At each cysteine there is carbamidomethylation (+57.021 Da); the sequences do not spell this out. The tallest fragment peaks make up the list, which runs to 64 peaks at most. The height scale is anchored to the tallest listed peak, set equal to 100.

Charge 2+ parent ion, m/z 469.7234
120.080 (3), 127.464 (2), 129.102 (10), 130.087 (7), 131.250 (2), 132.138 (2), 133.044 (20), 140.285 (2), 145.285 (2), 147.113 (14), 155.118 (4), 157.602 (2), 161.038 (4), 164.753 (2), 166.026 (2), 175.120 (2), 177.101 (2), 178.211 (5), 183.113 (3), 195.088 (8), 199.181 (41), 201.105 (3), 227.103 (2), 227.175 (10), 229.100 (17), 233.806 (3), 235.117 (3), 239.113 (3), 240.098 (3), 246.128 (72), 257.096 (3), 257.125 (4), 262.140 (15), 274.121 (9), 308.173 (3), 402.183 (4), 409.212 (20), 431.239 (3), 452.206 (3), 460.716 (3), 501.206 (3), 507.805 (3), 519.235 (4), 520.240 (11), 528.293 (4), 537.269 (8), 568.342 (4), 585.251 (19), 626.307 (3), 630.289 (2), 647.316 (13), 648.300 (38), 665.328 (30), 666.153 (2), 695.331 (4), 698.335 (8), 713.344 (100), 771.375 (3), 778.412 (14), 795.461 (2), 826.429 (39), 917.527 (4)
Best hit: CLQQFDK
P(correct): 99%
PTMs: only the fixed ones
Theoretical neutral mass: 937.4328 Da
Error: -0.5 ppm
Explained peaks:
120.080 3 immonium F
127.464 2 unknown
129.102 10 y1-18
130.087 7 y1-17
131.250 2 unknown
132.138 2 unknown
133.044 20 a1
140.285 2 unknown
145.285 2 unknown
147.113 14 y1
155.118 4 unknown
157.602 2 unknown
161.038 4 unknown
164.753 2 unknown
166.026 2 unknown
175.120 2 unknown
177.101 2 unknown
178.211 5 unknown
183.113 3 unknown
195.088 8 unknown
199.181 41 unknown
201.105 3 unknown
227.103 2 unknown
227.175 10 unknown
229.100 17 unknown
233.806 3 unknown
235.117 3 unknown
239.113 3 unknown
240.098 3 unknown
246.128 72 a2
257.096 3 unknown
257.125 4 internal QQ
262.140 15 y2
274.121 9 b2
308.173 3 unknown
402.183 4 b3
409.212 20 y3
431.239 3 unknown
452.206 3 unknown
460.716 3 precursor-18^2
501.206 3 unknown
507.805 3 unknown
519.235 4 unknown
520.240 11 y4-17
528.293 4 unknown
537.269 8 y4
568.342 4 unknown
585.251 19 unknown
626.307 3 unknown
630.289 2 unknown
647.316 13 y5-18
648.300 38 y5-17
665.328 30 y5
666.153 2 unknown
695.331 4 unknown
698.335 8 unknown
713.344 100 unknown
771.375 3 unknown
778.412 14 y6
795.461 2 unknown
826.429 39 unknown
917.527 4 unknown

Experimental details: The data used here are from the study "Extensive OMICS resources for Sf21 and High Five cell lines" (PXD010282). The study covers Spodoptera frugiperda and Trichoplusia ni. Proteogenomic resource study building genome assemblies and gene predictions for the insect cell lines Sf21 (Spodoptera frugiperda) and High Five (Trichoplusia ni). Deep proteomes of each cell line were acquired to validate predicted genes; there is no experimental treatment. The sample: strain: High Five; material: cells; extract: tryptic peptides, high pH reversed-phase prefractionated; method: MaxQuant Andromeda peak list, HCD FTMS. Digested with trypsin. Charge deconvolution was applied to those fragments whose charge was readable.